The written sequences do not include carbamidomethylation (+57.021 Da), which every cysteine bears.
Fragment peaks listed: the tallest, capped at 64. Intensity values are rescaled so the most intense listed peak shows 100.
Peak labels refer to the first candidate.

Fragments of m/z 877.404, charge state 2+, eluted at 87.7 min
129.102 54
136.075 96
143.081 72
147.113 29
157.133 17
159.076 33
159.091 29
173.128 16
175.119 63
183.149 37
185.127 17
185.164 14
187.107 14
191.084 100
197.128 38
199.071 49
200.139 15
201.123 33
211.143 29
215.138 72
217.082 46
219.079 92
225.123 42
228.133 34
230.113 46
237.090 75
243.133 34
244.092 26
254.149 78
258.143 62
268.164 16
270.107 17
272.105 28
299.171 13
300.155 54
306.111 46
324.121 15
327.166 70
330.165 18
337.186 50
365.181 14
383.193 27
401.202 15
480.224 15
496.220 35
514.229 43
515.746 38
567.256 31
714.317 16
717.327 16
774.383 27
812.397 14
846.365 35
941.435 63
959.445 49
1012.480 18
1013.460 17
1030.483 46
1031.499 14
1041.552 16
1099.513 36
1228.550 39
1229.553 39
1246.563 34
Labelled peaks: 237.090 is y2, 324.121 is y3, 243.133 is b2, 300.155 is b3, 846.365 is b8, 959.445 is b9, 1030.483 is b10, 1246.563 is b12, 219.079 is y2-H2O, 306.111 is y3-H2O, 225.123 is b2-H2O, 514.229 is b5-H2O, 714.317 is b7-H2O, 941.435 is b9-H2O, 1012.480 is b10-H2O, 1013.460 is b10-NH3, 1099.513 is b11-H2O, 1228.550 is b12-H2O, 215.138 is a2, 299.171 is int(NLA), 330.165 is int(SEI), 401.202 is int(LASE), 1229.553 is b12-H2O+i
Sequences that fit: {"ELGMTAENLASEIASMS": "95%"}
PTMs: none; Elemental formula: C71H120N18O29S2; Backbone bonds with an ion: 8 of 16; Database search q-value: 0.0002; Source protein: Transketolase (PTTT1_LOCUS46362, A0A8J9SVE5); Position in protein: 663-679; Measured neutral mass: 1752.793 Da; Stretches of unproven order: E1-L2, M4-N8, S11-E12, I13-A14, M16-S17

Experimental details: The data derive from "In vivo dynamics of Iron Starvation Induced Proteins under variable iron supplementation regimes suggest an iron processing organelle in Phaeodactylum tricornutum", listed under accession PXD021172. The sample derives from Phaeodactylum tricornutum. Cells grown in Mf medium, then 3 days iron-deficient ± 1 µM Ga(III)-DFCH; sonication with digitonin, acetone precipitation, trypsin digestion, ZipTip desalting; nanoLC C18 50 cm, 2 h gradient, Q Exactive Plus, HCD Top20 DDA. The sample: material: cells. The digestion used trypsin. Instrument: Q Exactive Plus.